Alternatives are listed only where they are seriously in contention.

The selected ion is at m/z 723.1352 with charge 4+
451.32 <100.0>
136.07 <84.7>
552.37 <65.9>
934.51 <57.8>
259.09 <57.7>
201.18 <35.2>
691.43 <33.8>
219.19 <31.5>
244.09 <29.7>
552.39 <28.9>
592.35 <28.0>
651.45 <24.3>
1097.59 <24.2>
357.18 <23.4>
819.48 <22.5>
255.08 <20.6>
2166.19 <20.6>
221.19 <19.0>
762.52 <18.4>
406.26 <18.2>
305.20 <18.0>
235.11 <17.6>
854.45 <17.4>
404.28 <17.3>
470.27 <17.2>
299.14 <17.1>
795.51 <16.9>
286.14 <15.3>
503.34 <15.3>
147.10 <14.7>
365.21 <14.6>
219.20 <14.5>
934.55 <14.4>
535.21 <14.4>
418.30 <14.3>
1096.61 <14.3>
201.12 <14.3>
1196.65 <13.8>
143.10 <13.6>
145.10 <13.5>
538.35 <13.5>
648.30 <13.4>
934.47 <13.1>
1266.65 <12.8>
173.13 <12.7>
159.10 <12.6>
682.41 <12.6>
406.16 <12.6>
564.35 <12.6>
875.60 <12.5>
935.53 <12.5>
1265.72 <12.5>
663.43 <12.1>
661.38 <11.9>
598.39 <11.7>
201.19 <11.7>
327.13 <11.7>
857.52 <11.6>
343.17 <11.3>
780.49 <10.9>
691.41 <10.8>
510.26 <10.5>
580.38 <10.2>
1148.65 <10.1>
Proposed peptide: (+304.21)-TWVQDYVSLYYASDNEVTK(+304.21) (prob. 99%)
Modifications: an iTRAQ 8-plex tag on the N-terminus and an iTRAQ 8-plex tag on K19 | Share of listed intensity explained: 33% | Bond coverage: 12 of 18 | Precursor neutral mass: 2888.512 Da
Peaks accounted for:
| m/z | ion |
|---|---|
| 343.17 | internal VQD |
| 406.26 | b1 |
| 451.32 | y1 |
| 552.37 | y2 |
| 564.35 | a2 |
| 592.35 | b2 |
| 651.45 | y3 |
| 663.43 | a3 |
| 691.41 | b3 |
| 780.49 | y4 |
| 819.48 | b4 |
| 934.51 | b5 |
| 1096.61 | y7 |
| 1097.59 | b6 |
| 1196.65 | b7 |
| 1266.65 | b8-NH3 |

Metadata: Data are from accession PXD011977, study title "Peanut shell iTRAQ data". Taxonomy: Arachis hypogaea. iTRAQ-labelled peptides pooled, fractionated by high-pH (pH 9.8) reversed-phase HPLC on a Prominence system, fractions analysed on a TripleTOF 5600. Conditions of this sample: run type: fraction series; material: shell; extract: high-pH reversed-phase peptide fraction; itraq channels: mixed treatment conditions. The enzyme used for digestion was trypsin. Which instrument? TripleTOF 5600.